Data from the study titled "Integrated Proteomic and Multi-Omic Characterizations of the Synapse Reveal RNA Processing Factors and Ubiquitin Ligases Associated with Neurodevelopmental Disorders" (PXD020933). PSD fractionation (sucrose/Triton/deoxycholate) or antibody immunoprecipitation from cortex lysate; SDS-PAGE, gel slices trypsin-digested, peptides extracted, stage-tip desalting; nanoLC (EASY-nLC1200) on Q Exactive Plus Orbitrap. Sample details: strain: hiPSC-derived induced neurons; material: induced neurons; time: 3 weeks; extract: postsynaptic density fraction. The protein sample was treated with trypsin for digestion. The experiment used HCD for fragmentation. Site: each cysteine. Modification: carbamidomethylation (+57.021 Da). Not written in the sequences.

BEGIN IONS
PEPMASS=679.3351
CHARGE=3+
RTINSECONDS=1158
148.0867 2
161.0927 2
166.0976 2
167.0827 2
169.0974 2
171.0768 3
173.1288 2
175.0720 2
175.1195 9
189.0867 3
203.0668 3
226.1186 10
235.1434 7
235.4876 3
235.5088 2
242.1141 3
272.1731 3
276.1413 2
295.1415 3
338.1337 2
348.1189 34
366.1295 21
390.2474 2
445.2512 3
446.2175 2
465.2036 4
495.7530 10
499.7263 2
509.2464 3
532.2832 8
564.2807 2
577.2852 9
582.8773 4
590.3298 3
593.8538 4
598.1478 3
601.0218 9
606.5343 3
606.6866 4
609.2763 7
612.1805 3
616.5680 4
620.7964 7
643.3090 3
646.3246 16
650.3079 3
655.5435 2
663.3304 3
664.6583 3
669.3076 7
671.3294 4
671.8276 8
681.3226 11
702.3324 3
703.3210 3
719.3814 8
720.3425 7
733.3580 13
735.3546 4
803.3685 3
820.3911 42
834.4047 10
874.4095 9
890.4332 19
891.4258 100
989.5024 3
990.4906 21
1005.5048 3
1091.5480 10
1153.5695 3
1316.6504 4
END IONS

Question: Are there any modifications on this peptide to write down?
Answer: The answer is yes: oxidation on M5.

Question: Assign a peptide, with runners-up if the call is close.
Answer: TSANM[Oxidation]KAPQSLASSNSAQAR (prob. 0.99)

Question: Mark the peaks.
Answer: 161.0927 [a(2)], 169.0974 [internal AP], 171.0768 [b(2)-H2O], 175.0720 [internal SS], 175.1195 [y(1)], 189.0867 [b(2)], 226.1186 [internal PQ], 242.1141 [b(3)-H2O], 445.2512 [y(4)], 446.2175 [y(9)²⁺], 532.2832 [y(5)], 564.2807 [b(11)-H2O²⁺], 643.3090 [b(13)-H2O²⁺], 646.3246 [y(6)], 733.3580 [y(7)], 803.3685 [y(8)-NH3], 820.3911 [y(8)], 891.4258 [y(9)], 1091.5480 [y(11)], 1316.6504 [y(13)]